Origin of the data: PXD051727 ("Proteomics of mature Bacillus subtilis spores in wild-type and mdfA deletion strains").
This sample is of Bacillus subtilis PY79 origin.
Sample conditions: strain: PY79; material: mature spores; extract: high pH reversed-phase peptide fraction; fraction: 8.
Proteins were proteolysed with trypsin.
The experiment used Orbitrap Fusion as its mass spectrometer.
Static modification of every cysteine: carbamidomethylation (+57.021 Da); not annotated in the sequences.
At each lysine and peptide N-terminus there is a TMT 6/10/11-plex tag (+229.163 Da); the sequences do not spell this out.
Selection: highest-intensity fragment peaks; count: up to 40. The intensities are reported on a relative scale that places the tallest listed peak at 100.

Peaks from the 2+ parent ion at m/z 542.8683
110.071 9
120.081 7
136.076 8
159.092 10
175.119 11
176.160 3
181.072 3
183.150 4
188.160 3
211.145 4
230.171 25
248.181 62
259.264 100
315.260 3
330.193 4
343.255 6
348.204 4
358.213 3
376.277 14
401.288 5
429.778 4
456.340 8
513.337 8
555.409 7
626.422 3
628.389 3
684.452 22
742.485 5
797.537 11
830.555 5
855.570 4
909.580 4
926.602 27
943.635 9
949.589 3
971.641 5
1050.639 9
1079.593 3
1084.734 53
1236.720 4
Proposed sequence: LLVELIR - 98%
Modified residues: only the fixed ones
Calculated mass: 1083.7219 Da
Explained intensity: 32%
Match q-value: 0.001
Species: Bacillus subtilis
Precursor neutral mass: 1083.722 Da
Stretches of unproven order: none
Peak identities:
110.071 9 ?
120.081 7 ?
136.076 8 ?
159.092 10 ?
175.119 11 y1
176.160 3 ?
181.072 3 ?
183.150 4 ?
188.160 3 ?
211.145 4 ?
230.171 25 intact tag
248.181 62 ?
259.264 100 ?
315.260 3 a1
330.193 4 ?
343.255 6 b1
348.204 4 ?
358.213 3 ?
376.277 14 ?
401.288 5 y3
429.778 4 ?
456.340 8 b2
513.337 8 ?
555.409 7 b3
626.422 3 ?
628.389 3 ?
684.452 22 b4
742.485 5 y6
797.537 11 b5
830.555 5 ?
855.570 4 ?
909.580 4 ?
926.602 27 ?
943.635 9 ?
949.589 3 ?
971.641 5 ?
1050.639 9 ?
1079.593 3 ?
1084.734 53 precursor
1236.720 4 ?